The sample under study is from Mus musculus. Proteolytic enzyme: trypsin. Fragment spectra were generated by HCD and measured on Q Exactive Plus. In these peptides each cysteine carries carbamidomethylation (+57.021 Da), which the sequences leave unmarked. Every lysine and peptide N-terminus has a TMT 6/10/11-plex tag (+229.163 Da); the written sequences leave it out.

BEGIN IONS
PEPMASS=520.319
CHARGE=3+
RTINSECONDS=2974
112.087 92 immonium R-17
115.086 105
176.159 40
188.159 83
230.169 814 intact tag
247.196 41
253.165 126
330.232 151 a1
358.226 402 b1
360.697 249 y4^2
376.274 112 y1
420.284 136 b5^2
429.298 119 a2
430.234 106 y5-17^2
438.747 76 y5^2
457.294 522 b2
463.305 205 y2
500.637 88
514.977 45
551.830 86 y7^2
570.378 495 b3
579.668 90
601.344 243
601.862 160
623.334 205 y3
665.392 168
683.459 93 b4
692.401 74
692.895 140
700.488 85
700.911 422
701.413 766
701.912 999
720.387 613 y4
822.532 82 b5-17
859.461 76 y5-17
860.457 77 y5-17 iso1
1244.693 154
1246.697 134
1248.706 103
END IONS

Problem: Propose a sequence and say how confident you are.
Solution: QVLIRPCSK
Confidence in the match: 0.99